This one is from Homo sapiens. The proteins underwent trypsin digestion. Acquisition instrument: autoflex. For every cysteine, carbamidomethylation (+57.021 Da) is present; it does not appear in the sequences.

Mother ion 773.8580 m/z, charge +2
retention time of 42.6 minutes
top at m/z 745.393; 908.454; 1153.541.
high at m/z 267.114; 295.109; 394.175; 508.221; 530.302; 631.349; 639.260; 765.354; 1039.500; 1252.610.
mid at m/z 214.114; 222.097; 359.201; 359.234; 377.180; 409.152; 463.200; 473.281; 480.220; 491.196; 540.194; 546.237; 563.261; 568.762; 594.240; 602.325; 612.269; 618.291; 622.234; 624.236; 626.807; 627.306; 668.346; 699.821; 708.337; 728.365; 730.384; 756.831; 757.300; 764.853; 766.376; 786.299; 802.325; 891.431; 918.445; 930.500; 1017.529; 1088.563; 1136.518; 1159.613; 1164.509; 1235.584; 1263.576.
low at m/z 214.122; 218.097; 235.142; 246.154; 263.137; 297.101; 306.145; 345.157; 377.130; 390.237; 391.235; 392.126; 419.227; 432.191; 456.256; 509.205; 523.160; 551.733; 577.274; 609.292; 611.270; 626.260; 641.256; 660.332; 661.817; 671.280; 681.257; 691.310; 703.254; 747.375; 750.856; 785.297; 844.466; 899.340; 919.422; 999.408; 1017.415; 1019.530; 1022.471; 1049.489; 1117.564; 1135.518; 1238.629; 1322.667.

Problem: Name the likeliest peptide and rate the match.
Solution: MYVNMYNTGNIAR [99%]

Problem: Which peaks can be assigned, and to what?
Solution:
908.454 → y(8)
745.393 → y(7)
1153.541 → y(10)
267.114 → a(2)
295.109 → b(2)
631.349 → y(6)
1039.500 → y(9)
508.221 → b(4)
530.302 → y(5)
1252.610 → y(11)
639.260 → b(5)
394.175 → b(3)
891.431 → y(8)-NH3
377.180 → internal-YVN
728.365 → y(7)-NH3
622.234 → b(5)-NH3
491.196 → b(4)-NH3
1136.518 → y(10)-NH3
708.337 → y(12) 2+
409.152 → internal-NMY
568.762 → y(10)-NH3 2+
764.853 → precursor-H2O 2+
802.325 → b(6)
618.291 → y(11)-NH3 2+
626.807 → y(11) 2+
1235.584 → y(11)-NH3
473.281 → y(4)
359.234 → y(3)
699.821 → y(12)-NH3 2+
999.408 → b(8)-H2O
577.274 → y(10) 2+
263.137 → internal-YV
611.270 → a(5)
1022.471 → y(9)-NH3
235.142 → internal-YV-CO
246.154 → y(2)
1017.415 → b(8)
785.297 → b(6)-NH3
456.256 → y(4)-NH3
1135.518 → y(10)-H2O
899.340 → b(7)-NH3
345.157 → internal-VNM

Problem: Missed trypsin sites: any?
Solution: Zero missed sites.